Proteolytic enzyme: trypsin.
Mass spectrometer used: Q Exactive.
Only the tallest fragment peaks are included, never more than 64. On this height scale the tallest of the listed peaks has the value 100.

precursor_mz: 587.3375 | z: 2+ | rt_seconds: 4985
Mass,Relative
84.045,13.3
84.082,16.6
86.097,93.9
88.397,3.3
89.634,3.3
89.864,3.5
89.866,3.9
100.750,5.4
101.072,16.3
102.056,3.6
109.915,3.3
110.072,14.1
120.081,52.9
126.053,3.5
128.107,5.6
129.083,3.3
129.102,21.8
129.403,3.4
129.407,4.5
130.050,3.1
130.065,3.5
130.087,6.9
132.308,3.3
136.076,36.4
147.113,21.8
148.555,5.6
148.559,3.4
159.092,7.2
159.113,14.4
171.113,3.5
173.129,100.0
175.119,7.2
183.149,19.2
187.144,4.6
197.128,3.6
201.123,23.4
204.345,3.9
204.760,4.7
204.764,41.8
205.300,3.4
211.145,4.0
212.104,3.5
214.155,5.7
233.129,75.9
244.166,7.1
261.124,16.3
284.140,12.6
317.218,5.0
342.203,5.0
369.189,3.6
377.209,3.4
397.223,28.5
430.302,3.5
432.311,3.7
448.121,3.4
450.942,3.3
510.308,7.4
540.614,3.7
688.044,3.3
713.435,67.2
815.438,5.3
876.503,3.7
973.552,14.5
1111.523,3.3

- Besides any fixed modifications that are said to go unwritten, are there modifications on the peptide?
  None.

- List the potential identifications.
  TVPYPWLLGK
Estimated confidence: 0.99
Could also be: none found

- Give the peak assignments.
  147.113 (y(1)), 317.218 (y(3)), 430.302 (y(4)), 713.435 (y(6)), 876.503 (y(7)), 973.552 (y(8)), 201.123 (b(2)), 129.102 (y(1)-H2O), 130.087 (y(1)-NH3), 173.129 (a(2)), 171.113 (int(LG)), 197.128 (int(VP)), 233.129 (int(PY-CO)), 261.124 (int(PY)), 284.140 (int(PW)), 397.223 (int(PWL)), 510.308 (int(PWLL)), 84.082 (imm. K-NH3), 86.097 (imm. L/I), 136.076 (imm. Y), 159.092 (imm. W)

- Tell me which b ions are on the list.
  b2.

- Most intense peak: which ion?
  m/z 173.129 is labelled a(2), which refers to the first 2 residues (TV), charge 1+, minus CO.

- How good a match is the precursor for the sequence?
  The calculated m/z comes out at 587.3370, for an error of +0.9 ppm.

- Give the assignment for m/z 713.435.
  It is y(6) at m/z 713.435: the last 6 residues (PWLLGK), charge 1+.